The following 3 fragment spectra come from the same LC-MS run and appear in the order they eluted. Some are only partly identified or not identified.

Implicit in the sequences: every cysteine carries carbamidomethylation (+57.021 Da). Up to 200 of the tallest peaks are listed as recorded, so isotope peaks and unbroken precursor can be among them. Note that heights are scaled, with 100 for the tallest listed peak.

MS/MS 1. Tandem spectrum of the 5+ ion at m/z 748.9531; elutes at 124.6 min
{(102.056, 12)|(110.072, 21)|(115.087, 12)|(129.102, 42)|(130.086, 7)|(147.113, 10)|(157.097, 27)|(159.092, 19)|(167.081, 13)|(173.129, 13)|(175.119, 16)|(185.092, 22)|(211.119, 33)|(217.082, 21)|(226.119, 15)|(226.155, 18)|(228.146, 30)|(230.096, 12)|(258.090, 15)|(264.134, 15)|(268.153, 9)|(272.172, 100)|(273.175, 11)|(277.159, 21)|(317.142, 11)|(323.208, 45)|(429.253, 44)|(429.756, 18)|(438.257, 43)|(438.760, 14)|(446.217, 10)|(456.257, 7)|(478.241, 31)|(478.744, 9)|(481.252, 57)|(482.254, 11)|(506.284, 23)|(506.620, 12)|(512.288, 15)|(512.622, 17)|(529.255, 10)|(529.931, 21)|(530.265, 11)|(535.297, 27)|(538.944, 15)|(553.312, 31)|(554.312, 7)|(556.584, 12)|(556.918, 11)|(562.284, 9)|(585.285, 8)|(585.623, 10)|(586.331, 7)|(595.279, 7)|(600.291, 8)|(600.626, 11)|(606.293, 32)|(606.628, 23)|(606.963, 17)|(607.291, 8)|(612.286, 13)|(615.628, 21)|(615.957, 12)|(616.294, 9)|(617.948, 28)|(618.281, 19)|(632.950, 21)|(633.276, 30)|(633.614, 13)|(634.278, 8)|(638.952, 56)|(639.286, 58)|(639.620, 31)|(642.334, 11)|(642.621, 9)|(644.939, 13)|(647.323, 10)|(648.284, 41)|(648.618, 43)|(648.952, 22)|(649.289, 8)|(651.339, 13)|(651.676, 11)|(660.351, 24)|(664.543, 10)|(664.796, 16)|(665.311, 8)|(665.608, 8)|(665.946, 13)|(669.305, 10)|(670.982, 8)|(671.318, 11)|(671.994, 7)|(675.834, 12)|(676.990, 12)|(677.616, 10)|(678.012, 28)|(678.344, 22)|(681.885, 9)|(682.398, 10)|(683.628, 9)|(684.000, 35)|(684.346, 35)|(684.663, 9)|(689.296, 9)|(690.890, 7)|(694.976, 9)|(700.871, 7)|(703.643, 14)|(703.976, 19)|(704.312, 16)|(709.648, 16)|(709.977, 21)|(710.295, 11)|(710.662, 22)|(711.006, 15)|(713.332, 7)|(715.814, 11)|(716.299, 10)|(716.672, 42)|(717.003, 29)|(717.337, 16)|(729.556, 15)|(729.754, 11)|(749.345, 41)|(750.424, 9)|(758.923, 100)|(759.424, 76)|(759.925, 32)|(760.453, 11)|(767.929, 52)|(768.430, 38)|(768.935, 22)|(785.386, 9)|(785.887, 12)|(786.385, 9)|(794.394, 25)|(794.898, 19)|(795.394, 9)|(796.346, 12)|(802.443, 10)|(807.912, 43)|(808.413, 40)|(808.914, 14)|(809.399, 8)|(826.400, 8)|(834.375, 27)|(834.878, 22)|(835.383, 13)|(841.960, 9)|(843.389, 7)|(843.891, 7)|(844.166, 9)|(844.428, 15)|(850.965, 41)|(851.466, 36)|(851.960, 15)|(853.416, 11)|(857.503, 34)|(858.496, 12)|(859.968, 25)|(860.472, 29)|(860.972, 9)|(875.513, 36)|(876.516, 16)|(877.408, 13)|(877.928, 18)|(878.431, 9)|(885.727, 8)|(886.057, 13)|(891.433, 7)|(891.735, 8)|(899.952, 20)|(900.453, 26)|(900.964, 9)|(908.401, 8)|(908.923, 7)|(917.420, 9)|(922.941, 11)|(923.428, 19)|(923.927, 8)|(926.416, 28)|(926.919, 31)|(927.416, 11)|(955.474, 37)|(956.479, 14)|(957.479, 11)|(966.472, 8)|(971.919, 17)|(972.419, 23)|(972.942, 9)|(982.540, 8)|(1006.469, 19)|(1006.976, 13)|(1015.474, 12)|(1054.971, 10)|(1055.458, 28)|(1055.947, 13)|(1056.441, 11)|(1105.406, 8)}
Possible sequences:
* ARPSS(ph)PSTSWHRPASPCPSPGPGHTLPPKPPS(ph)PR (toss-up)
* ARPS(ph)SPSTSWHRPASPCPSPGPGHTLPPKPPS(ph)PR (long shot)
* ARPSSPSTSWHRPAS(ph)PCPSPGPGHTLPPKPPS(ph)PR (long shot)
Precursor neutral mass: 3739.729 Da
Fragment matches (first sequence):
m/z 110.072: imm H
m/z 159.092: imm W
m/z 175.119: y(1)
m/z 211.119: b(2)-NH3
m/z 228.146: b(2)
m/z 268.153: y(5)-H3PO4 2+
m/z 272.172: y(2)
m/z 273.175: y(2) 13C
m/z 317.142: y(5) 2+
m/z 323.208: PPK internal
m/z 429.253: y(8)-H3PO4 2+
m/z 429.756: y(8)-H3PO4 2+ 13C
m/z 446.217: PGPGH internal
m/z 478.241: y(8) 2+
m/z 478.744: y(8) 2+ 13C
m/z 481.252: b(5)-H3PO4
m/z 482.254: b(5)-H3PO4 13C
m/z 535.297: y(5)-H3PO4
m/z 538.944: y(15) 3+
m/z 633.276: y(5)
m/z 634.278: y(5) 13C
m/z 648.284: b(17) 3+
m/z 648.618: b(17) 3+ 13C
m/z 648.952: b(17) 3+ 13C2
m/z 649.289: b(17) 3+ 13C3
m/z 681.885: y(13)-H3PO4 2+
m/z 709.648: b(19) 3+
m/z 709.977: b(19) 3+ 13C
m/z 715.814: b(12) 2+
m/z 758.923: y(15)-H3PO4 2+
m/z 759.424: y(15)-H3PO4 2+ 13C
m/z 759.925: y(15)-H3PO4 2+ 13C2
m/z 760.453: y(7)-H3PO4
m/z 794.394: b(15)-H3PO4 2+
m/z 794.898: b(15)-H3PO4 2+ 13C
m/z 795.394: b(15)-H3PO4 2+ 13C2
m/z 802.443: y(16)-H3PO4 2+
m/z 807.912: y(15) 2+
m/z 808.413: y(15) 2+ 13C
m/z 808.914: y(15) 2+ 13C2
m/z 834.375: b(15)-H2O 2+
m/z 834.878: b(15)-H2O 2+ 13C
m/z 835.383: b(15)-H2O 2+ 13C2
m/z 843.389: b(15) 2+
m/z 843.891: b(15) 2+ 13C
m/z 850.965: y(17)-H3PO4 2+
m/z 851.466: y(17)-H3PO4 2+ 13C
m/z 853.416: b(9)-H3PO4
m/z 857.503: y(8)-H3PO4
m/z 891.433: y(17)-NH3 2+
m/z 891.735: b(25) 3+
m/z 899.952: y(17) 2+
m/z 900.453: y(17) 2+ 13C
m/z 922.941: b(17)-H3PO4 2+
m/z 955.474: y(8)
m/z 956.479: y(8) 13C
m/z 957.479: y(8) 13C2
m/z 971.919: b(17) 2+
m/z 972.419: b(17) 2+ 13C
m/z 1055.458: b(19)-NH3 2+

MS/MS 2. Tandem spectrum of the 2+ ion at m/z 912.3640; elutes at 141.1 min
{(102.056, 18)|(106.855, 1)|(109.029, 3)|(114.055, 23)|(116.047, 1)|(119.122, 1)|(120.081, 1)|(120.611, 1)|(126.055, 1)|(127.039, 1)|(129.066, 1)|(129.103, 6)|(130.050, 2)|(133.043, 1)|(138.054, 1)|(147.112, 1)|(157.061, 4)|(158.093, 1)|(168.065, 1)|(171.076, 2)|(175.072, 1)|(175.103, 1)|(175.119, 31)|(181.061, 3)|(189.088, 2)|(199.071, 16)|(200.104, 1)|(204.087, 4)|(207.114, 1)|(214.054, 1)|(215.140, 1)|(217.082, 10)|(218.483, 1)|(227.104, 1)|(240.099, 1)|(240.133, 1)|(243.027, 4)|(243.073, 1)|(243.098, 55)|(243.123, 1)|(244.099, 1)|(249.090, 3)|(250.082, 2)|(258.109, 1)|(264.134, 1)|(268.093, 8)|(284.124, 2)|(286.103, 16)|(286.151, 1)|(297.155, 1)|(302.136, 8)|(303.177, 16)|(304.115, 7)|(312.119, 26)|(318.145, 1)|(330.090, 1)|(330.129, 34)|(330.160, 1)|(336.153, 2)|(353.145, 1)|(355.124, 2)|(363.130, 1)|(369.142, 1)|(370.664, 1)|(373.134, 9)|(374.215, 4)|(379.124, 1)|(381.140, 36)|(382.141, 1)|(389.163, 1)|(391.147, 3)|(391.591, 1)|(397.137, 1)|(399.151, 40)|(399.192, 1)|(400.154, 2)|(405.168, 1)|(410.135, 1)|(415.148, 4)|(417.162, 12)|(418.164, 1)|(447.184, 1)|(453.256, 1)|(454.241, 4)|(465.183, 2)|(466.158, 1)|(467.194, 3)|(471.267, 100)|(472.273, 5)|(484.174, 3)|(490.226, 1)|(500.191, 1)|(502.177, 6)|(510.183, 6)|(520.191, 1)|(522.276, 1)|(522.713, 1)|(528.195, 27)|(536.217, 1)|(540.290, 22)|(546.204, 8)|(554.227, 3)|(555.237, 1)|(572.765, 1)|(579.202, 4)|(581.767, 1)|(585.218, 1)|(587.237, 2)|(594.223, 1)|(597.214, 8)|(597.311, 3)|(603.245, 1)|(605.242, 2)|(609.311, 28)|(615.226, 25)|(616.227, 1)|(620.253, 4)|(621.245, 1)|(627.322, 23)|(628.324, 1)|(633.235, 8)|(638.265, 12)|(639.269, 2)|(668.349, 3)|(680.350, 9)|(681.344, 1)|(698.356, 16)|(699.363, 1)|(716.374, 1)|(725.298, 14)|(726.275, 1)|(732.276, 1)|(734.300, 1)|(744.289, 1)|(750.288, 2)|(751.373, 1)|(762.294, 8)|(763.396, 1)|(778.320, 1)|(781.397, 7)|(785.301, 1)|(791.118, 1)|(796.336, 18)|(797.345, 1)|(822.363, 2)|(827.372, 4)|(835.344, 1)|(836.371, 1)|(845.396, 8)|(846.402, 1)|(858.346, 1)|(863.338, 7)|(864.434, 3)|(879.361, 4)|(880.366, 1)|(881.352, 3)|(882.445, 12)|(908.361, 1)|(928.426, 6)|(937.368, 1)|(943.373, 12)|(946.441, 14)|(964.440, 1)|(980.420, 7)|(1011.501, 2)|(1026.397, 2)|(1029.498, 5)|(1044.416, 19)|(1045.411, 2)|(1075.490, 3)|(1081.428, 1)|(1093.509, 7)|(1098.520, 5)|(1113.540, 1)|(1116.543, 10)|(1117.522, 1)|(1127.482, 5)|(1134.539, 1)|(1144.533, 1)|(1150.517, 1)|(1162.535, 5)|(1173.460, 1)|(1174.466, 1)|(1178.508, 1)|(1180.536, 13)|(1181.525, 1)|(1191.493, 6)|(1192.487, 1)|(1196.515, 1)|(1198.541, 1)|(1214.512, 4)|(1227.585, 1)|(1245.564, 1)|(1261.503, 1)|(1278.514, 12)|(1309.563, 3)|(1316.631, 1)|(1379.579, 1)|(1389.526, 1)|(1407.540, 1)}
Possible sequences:
* (ac)-AESSESFTM(ox)ASS(ph)PAQR (near certain)
Calculated monoisotopic mass: 1822.7081 Da
Backbone bonds with an ion: 15 of 15
Precursor neutral mass: 1822.713 Da
Fragment matches:
m/z 102.056: imm E
m/z 114.055: b(1)
m/z 120.081: imm F
m/z 157.061: SS-H2O internal
m/z 158.093: y(1)-NH3
m/z 175.072: SS internal
m/z 175.119: y(1)
m/z 189.088: ES-CO internal
m/z 199.071: ES-H2O internal
m/z 200.104: AQ internal
m/z 217.082: ES internal
m/z 243.098: b(2)
m/z 244.099: b(2) 13C
m/z 249.090: TM(ox) internal
m/z 286.103: ESS-H2O internal
m/z 286.151: y(2)-NH3
m/z 297.155: PAQ internal
m/z 302.136: a(3)
m/z 303.177: y(2)
m/z 304.115: ESS internal
m/z 312.119: b(3)-H2O
m/z 318.145: SFT-H2O internal
m/z 330.129: b(3)
m/z 336.153: SFT internal
m/z 374.215: y(3)
m/z 391.147: SSES internal
m/z 399.151: b(4)-H2O
m/z 400.154: b(4)-H2O 13C
m/z 417.162: b(4)
m/z 418.164: b(4) 13C
m/z 453.256: y(4)-H2O
m/z 454.241: y(4)-NH3
m/z 467.194: FTM(ox)A internal
m/z 471.267: y(4)
m/z 472.273: y(4) 13C
m/z 522.713: y(9) 2+
m/z 528.195: b(5)-H2O
m/z 540.290: y(5)-H3PO4
m/z 546.204: b(5)
m/z 587.237: y(10)-H2O 2+
m/z 605.242: a(6)
m/z 615.226: b(6)-H2O
m/z 616.227: b(6)-H2O 13C
m/z 620.253: y(5)-H2O
m/z 621.245: y(5)-NH3
m/z 627.322: y(6)-H3PO4
m/z 628.324: y(6)-H3PO4 13C
m/z 633.235: b(6)
m/z 638.265: y(5)
m/z 639.269: y(5) 13C
m/z 698.356: y(7)-H3PO4
m/z 699.363: y(7)-H3PO4 13C
m/z 725.298: y(6)
m/z 762.294: b(7)-H2O
m/z 778.320: y(7)-H2O
m/z 796.336: y(7)
m/z 797.345: y(7) 13C
m/z 845.396: y(8)-H3PO4
m/z 846.402: y(8)-H3PO4 13C
m/z 863.338: b(8)-H2O
m/z 880.366: p-CH4SO 2+
m/z 881.352: b(8)
m/z 943.373: y(8)
m/z 946.441: y(9)-H3PO4
m/z 980.420: y(9)-CH4SO
m/z 1044.416: y(9)
m/z 1045.411: y(9) 13C
m/z 1093.509: y(10)-H3PO4
m/z 1127.482: y(10)-CH4SO
m/z 1180.536: y(11)-H3PO4
m/z 1191.493: y(10)
m/z 1192.487: y(10) 13C
m/z 1214.512: y(11)-CH4SO
m/z 1261.503: y(11)-NH3
m/z 1278.514: y(11)

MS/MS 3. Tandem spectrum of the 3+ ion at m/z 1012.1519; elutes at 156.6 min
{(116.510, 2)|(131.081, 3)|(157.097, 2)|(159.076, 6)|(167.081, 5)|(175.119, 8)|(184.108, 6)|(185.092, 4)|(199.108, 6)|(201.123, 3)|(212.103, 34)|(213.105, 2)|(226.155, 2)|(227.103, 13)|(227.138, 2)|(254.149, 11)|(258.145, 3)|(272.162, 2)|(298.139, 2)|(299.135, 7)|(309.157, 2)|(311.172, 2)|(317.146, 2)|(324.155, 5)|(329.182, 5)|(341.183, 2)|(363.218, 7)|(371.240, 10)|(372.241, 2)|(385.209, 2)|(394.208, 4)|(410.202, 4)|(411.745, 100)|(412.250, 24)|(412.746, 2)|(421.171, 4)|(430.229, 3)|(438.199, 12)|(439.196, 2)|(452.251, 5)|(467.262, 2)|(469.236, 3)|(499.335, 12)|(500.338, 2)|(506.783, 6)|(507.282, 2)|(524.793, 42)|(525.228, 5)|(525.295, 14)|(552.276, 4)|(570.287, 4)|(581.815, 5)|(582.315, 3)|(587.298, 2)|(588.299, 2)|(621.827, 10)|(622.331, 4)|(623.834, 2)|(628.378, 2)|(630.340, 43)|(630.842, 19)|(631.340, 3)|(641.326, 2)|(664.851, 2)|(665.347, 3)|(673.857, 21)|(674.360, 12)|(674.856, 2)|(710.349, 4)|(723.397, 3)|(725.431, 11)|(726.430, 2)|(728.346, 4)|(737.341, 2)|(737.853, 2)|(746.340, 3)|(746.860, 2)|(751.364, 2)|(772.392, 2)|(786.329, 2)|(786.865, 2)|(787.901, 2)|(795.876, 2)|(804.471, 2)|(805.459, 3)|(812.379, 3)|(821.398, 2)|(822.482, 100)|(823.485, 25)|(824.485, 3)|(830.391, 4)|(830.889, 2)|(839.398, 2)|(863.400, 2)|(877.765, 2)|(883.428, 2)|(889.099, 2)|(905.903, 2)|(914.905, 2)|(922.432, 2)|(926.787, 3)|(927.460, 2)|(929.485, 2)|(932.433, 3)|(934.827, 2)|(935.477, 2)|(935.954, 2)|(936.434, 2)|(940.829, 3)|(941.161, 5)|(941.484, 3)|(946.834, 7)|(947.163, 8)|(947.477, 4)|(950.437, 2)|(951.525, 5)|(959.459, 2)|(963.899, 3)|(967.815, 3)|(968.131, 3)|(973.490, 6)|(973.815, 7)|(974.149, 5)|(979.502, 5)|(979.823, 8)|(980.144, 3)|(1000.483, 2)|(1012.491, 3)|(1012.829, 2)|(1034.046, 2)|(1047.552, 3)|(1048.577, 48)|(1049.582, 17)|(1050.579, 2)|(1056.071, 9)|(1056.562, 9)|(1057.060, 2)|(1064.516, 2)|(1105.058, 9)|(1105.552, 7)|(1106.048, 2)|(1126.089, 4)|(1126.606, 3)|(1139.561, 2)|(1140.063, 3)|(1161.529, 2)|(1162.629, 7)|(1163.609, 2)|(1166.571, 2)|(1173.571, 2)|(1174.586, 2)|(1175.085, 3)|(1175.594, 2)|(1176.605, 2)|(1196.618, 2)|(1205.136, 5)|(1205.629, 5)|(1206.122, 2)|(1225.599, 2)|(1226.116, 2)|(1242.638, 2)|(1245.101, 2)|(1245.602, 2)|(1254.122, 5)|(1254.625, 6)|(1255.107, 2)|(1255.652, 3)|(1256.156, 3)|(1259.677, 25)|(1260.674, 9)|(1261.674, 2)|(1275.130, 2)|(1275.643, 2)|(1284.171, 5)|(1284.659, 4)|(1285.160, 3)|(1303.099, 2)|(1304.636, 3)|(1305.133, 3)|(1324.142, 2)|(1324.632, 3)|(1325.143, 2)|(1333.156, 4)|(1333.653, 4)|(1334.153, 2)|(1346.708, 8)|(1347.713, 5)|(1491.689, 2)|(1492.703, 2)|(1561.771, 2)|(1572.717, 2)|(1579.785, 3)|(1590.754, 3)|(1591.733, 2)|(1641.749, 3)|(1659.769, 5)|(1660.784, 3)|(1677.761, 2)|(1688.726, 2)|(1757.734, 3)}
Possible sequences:
* ASLGTGTAS(ph)PRTS(ph)LEVSPNPEPPEKPVR (likely)
* ASLGTGTAS(ph)PRT(ph)SLEVSPNPEPPEKPVR (long shot)
Precursor neutral mass: 3033.434 Da
Fragment matches (first sequence):
m/z 131.081: a(2)
m/z 157.097: SP-CO internal
m/z 159.076: b(2)
m/z 167.081: SP-H2O internal
m/z 175.119: y(1)
m/z 184.108: PN-CO internal
m/z 185.092: SP internal
m/z 199.108: PE-CO internal
m/z 201.123: SL internal
m/z 212.103: PN internal
m/z 213.105: PN internal 13C
m/z 226.155: KP internal
m/z 227.103: PE internal
m/z 254.149: b(3)-H2O
m/z 258.145: EK internal
m/z 272.162: b(3)
m/z 299.135: SPN internal
m/z 309.157: PNP internal
m/z 311.172: b(4)-H2O
m/z 317.146: GTGT internal
m/z 324.155: PEP internal
m/z 329.182: b(4)
m/z 363.218: y(6) 2+
m/z 371.240: y(3)
m/z 372.241: y(3) 13C
m/z 411.745: y(7) 2+
m/z 412.250: y(7) 2+ 13C
m/z 430.229: b(5)
m/z 438.199: PNPE internal
m/z 452.251: PPEK internal
m/z 467.262: y(8)-H2O 2+
m/z 469.236: b(6)-H2O
m/z 499.335: y(4)
m/z 500.338: y(4) 13C
m/z 524.793: y(9) 2+
m/z 525.295: y(9) 2+ 13C
m/z 570.287: b(7)-H2O
m/z 581.815: y(10) 2+
m/z 582.315: y(10) 2+ 13C
m/z 621.827: y(11)-NH3 2+
m/z 622.331: y(11)-NH3 2+ 13C
m/z 628.378: y(5)
m/z 630.340: y(11) 2+
m/z 630.842: y(11) 2+ 13C
m/z 631.340: y(11) 2+ 13C2
m/z 641.326: b(8)-H2O
m/z 664.851: y(12)-H2O 2+
m/z 665.347: y(12)-NH3 2+
m/z 673.857: y(12) 2+
m/z 674.360: y(12) 2+ 13C
m/z 674.856: y(12) 2+ 13C2
m/z 723.397: y(13) 2+
m/z 725.431: y(6)
m/z 726.430: y(6) 13C
m/z 746.340: b(15)-H3PO4 2+
m/z 786.329: b(15)-H2O 2+
m/z 795.876: b(16)-H3PO4 2+
m/z 804.471: y(7)-H2O
m/z 805.459: y(7)-NH3
m/z 822.482: y(7)
m/z 823.485: y(7) 13C
m/z 824.485: y(7) 13C2
m/z 839.398: b(17)-H3PO4 2+
m/z 929.485: y(17)-H3PO4 2+
m/z 951.525: y(8)
m/z 959.459: y(26) 3+
m/z 1048.577: y(9)
m/z 1049.582: y(9) 13C
m/z 1050.579: y(9) 13C2
m/z 1056.071: y(19)-H3PO4 2+
m/z 1105.058: y(19) 2+
m/z 1105.552: y(19) 2+ 13C
m/z 1106.048: y(19) 2+ 13C2
m/z 1139.561: y(20)-H3PO4 2+
m/z 1140.063: y(20)-H3PO4 2+ 13C
m/z 1162.629: y(10)
m/z 1175.085: y(21)-H3PO4 2+
m/z 1175.594: y(21)-H3PO4 2+ 13C
m/z 1225.599: y(22)-H3PO4 2+
m/z 1242.638: y(11)-NH3
m/z 1254.122: y(23)-H3PO4 2+
m/z 1254.625: y(23)-H3PO4 2+ 13C
m/z 1259.677: y(11)
m/z 1260.674: y(11) 13C
m/z 1261.674: y(11) 13C2
m/z 1303.099: y(23) 2+
m/z 1304.636: y(24)-H3PO4 2+
m/z 1305.133: y(24)-H3PO4 2+ 13C
m/z 1333.156: y(25)-H3PO4 2+
m/z 1333.653: y(25)-H3PO4 2+ 13C
m/z 1334.153: y(25)-H3PO4 2+ 13C2
m/z 1346.708: y(12)
m/z 1347.713: y(12) 13C
m/z 1491.689: b(15)-H3PO4
m/z 1492.703: b(15)-H3PO4 13C
m/z 1590.754: b(16)-H3PO4
m/z 1688.726: b(16)

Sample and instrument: Taxon: Homo sapiens. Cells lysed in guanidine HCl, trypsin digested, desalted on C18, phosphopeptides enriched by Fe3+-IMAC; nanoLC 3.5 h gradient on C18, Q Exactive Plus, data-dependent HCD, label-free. Recorded for this sample: health: multiple myeloma; strain: MM.1S; extract: phosphopeptide enrichment (Fe3+-IMAC). Peptides were produced with trypsin as the protease. Acquisition details: instrument Q Exactive Plus, fragmentation HCD.